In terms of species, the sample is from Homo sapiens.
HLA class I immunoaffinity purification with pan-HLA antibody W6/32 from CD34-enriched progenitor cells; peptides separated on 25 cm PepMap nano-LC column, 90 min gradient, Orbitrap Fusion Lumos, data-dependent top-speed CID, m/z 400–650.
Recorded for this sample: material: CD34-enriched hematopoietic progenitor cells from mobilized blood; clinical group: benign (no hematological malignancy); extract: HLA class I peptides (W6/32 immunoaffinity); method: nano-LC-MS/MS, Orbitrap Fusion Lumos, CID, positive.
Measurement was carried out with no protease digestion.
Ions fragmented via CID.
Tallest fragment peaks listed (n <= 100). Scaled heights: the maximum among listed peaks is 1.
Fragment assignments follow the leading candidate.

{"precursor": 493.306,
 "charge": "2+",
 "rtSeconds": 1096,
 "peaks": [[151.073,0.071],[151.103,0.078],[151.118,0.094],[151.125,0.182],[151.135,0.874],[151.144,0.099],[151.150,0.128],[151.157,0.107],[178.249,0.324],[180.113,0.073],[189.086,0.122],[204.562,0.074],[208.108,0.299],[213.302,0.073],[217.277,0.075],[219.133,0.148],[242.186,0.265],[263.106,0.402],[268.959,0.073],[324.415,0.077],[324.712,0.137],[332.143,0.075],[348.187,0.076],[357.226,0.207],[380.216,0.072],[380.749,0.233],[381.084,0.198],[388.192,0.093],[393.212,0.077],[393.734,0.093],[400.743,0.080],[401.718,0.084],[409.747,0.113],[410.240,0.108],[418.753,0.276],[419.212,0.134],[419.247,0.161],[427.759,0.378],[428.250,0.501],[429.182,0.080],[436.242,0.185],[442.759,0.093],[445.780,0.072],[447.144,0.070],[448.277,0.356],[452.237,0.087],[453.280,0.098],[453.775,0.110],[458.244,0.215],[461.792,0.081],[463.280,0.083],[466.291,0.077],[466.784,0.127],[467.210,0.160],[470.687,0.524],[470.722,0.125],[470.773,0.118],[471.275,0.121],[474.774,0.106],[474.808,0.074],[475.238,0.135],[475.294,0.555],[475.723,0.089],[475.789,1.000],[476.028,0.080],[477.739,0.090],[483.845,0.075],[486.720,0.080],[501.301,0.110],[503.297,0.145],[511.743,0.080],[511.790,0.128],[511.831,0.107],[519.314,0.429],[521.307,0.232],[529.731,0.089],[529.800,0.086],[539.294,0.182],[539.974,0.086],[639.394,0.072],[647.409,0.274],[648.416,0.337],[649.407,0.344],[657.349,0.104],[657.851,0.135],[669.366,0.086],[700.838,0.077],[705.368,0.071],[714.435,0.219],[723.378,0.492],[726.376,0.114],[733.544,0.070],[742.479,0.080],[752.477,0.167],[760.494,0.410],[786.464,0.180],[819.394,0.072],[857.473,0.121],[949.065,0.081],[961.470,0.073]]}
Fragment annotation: 208.108 (b2-H2O), 380.749 (y7 2+), 393.212 (b4-NH3), 410.240 (b4), 448.277 (y4), 521.307 (b5-NH3), 647.409 (y6), 742.479 (y7-H2O), 760.494 (y7)
Sequence: PQLAKTISK, strong, 90%; QPLKAKTSL, very weak, 5%
Mods: none; Share of listed intensity explained: 12%; Backbone bonds with an ion: 4 of 8; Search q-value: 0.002; Protein's organism: Homo sapiens; Residues whose order the peaks leave open: P1-Q2, T6-K9